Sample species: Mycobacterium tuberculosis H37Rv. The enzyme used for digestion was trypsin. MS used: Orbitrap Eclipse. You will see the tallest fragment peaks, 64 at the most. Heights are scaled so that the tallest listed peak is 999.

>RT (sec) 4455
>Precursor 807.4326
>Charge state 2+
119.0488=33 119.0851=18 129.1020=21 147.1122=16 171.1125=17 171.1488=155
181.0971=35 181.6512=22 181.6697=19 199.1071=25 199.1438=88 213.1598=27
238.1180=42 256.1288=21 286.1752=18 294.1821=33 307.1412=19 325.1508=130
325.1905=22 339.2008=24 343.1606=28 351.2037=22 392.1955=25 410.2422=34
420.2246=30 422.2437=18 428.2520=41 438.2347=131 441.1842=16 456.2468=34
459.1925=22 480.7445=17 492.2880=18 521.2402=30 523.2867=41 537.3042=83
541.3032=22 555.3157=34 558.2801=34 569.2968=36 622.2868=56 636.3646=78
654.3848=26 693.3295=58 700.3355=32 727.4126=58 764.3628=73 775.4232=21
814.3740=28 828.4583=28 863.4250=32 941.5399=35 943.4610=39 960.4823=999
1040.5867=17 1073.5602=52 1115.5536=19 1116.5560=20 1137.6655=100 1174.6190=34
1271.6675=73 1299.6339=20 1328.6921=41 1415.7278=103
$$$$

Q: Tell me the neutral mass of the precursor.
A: That works out to 1612.851 Da: (m/z − 1.00728) × 2.

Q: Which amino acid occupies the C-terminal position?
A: Lysine (K).

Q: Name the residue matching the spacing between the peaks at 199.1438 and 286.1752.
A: A gap of 87.0314 fits serine (S), residue mass 87.0320.

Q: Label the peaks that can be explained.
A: y1 = 147.1122, y3 = 392.1955, y4 = 521.2402, y5 = 622.2868, y6 = 693.3295, y7 = 764.3628, y8 = 863.4250, y9 = 960.4823, y9²⁺ = 480.7445, y10 = 1073.5602, y11 = 1174.6190, y12 = 1271.6675, y13 = 1328.6921, y14 = 1415.7278, b2 = 199.1438, b3 = 286.1752, b6 = 541.3032, b7 = 654.3848, y1-H2O = 129.1020, y9-NH3 = 943.4610, b4-H2O = 325.1905, b5-H2O = 422.2437, b6-H2O = 523.2867, b7-H2O = 636.3646, a2 = 171.1488, internal-VA = 171.1125, internal-PT-H2O = 181.0971, internal-PT = 199.1071, internal-GPT-H2O = 238.1180, internal-GPT = 256.1288, internal-PVAA = 339.2008, internal-SGPT = 343.1606, internal-PVAATE = 569.2968

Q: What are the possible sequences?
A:
  VVSGPTIPVAATEMNK (firm)